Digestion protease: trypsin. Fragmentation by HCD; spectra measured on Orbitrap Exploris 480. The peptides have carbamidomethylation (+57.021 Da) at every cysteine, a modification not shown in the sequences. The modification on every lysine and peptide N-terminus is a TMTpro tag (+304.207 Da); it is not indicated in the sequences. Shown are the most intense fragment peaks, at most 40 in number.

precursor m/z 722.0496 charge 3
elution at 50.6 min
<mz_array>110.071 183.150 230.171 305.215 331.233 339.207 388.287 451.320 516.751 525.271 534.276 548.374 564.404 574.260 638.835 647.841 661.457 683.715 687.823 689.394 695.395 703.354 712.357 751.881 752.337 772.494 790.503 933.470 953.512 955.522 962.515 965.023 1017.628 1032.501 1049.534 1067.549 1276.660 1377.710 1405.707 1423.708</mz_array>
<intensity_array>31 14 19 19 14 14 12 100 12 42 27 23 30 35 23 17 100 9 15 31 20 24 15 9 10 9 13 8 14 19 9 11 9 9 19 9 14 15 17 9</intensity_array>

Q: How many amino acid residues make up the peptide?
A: Residue count: 12.

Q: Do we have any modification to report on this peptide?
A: Yes. To be listed: phosphorylation on S3.

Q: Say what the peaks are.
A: 451.320: y1; 564.404: y2; 661.457: y3; 331.233: y3^2; 790.503: y4; 1017.628: y6; 516.751: b5^2; 574.260: b6^2; 687.823: b8^2; 772.494: y4-H2O; 339.207: b3-H3PO4^2; 1049.534: b6-H3PO4; 525.271: b6-H3PO4^2; 1276.660: b8-H3PO4; 638.835: b8-H3PO4^2; 1405.707: b9-H3PO4; 703.354: b9-H3PO4^2; 751.881: b10-H3PO4^2; 689.394: prec-H3PO4^3; 305.215: tag ion

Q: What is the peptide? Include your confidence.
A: FRS(+79.97)QEDLNEPIK 0.99

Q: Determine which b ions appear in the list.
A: b5, b6 and b8.

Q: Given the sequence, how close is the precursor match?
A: The error is +2.2 ppm relative to the theoretical m/z of 722.0480.

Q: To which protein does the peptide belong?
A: CLIP-associating protein 1 (CLASP1, Q7Z460), residues 1194 to 1205.

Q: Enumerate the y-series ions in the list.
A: y1, y2, y3, y4 and y6.